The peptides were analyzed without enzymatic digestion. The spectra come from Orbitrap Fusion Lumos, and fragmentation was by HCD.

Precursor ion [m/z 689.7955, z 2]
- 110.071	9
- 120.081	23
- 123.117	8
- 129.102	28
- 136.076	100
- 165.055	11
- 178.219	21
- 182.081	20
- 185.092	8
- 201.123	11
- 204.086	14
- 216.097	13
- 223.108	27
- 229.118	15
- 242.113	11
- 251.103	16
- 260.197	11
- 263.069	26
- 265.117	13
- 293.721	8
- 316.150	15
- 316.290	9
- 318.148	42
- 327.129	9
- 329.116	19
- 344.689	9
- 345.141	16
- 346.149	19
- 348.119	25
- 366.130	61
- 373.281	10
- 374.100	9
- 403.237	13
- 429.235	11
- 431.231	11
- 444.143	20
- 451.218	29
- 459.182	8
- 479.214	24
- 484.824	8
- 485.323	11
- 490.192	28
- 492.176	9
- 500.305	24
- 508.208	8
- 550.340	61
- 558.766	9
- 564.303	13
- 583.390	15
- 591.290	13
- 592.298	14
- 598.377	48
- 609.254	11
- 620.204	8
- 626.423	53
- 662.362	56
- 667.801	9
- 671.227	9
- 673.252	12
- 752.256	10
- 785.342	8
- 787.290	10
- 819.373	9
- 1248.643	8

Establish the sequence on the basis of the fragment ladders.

Since the precursor at m/z 689.7955 has charge 2+, its neutral mass is 1377.576 Da.

y ladder (C-terminus first), start = water + proton (19.018):
y1 182.081: +163.063 = Y
y2 329.116: +147.035 = M(+15.99)
y3 444.143: +115.027 = D
y5 673.252: +229.109 = possibly Q + T (order not shown)
y6 787.290: +114.038 = N
Beyond the last y ion, up to the whole peptide (MH+): 591.29 = an open gap

Start at 1.007 (a proton) and follow the b series from the N-terminus:
b2 251.103: +250.096 = possibly C + F, or S + Y (order not shown)
b3 366.130: +115.027 = D
b4 479.214: +113.084 = L/I
b5 592.298: +113.084 = L/I

The steps fix (250.096 Da)DLLN(229.109 Da)DM[+15.9949]Y, where a mass stands for residues that they leave open. Read L as L or I.

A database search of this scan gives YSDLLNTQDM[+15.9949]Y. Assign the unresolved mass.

250.096 = YS (calculated 250.095)
229.109 = TQ (calculated 229.106)
Peptide mass: 1377.576 Da (calculated).

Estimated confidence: 0.99
What each peak is: 136.08 imm(Y), 182.08 y1, 223.11 a2, 251.10 b2, 265.12 y2-CH4SO, 316.15 internal-SDL, 327.13 internal-TQD-H2O, 329.12 y2, 345.14 internal-TQD, 348.12 b3-H2O, 366.13 b3, 429.24 internal-SDLL, 444.14 y3, 451.22 a4, 459.18 internal-NTQD, 479.21 b4, 492.18 internal-TQDM[+15.9949], 564.30 a5, 592.30 b5, 609.25 y5-CH4SO, 673.25 y5, 787.29 y6